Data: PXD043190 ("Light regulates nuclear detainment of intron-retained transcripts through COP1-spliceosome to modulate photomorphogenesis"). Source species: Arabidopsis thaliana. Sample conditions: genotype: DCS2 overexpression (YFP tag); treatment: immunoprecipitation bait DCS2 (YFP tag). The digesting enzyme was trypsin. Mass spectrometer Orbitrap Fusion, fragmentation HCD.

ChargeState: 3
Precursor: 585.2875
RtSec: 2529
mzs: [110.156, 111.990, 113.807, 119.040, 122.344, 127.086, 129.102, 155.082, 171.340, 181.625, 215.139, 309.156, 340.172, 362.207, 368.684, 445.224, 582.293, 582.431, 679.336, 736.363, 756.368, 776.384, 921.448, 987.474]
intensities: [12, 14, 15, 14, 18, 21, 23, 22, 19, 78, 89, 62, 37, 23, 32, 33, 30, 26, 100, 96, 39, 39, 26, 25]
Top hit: ELPGPGPGQGQGPGYTNK 0.90
Elemental formula: C76H116N22O26 | Precursor error: -1.4 ppm | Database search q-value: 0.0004 | Order not shown by the fragments: E1-L2, P3-Q9, G10-Q11, G14-Y15, T16-K18
Fragment annotation: 362.207 (y3), 582.293 (y5), 679.336 (y6), 340.172 (y6²⁺), 736.363 (y7), 368.684 (y7²⁺), 921.448 (y9), 756.368 (y16²⁺), 129.102 (y1-H2O), 215.139 (a2), 127.086 (int. PG-CO), 155.082 (int. PG), 309.156 (int. PGPG)